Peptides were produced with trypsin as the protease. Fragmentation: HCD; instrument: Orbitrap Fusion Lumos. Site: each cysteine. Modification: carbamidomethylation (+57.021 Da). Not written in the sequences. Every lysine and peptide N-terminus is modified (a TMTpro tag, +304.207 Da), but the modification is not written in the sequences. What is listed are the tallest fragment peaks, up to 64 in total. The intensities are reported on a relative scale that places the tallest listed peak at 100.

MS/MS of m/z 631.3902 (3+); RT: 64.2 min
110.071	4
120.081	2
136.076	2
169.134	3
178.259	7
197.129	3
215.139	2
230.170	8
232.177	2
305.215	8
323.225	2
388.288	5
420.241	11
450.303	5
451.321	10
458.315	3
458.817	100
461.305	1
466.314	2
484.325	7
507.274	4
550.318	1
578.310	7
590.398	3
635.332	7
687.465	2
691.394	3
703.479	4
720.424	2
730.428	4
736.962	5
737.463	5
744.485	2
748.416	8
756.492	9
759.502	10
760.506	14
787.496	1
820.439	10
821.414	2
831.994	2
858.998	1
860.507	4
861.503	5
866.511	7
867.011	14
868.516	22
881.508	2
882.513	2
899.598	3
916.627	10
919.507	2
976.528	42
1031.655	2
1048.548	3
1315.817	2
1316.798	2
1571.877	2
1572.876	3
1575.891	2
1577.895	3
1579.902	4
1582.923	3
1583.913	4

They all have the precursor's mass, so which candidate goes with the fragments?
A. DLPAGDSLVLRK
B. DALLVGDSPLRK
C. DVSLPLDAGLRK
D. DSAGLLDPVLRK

Candidate D, DSAGLLDPVLRK.

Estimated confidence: confident
Fragment annotation: 451.32 [y1]; 916.63 [y5]; 458.82 [y5^2]; 1031.66 [y6]; 736.96 [y11^2]; 420.24 [b1]; 507.27 [b2]; 578.31 [b3]; 635.33 [b4]; 748.42 [b5]; 861.50 [b6]; 976.53 [b7]; 590.40 [y2-NH3]; 703.48 [y3-NH3]; 899.60 [y5-NH3]; 450.30 [y5-NH3^2]; 550.32 [a3]; 720.42 [a5]; 169.13 [int(PV-CO)]; 197.13 [int(PV)]; 466.31 [int(PVLR)]; 305.22 [tag ion]; 737.46 [y11^2 13C]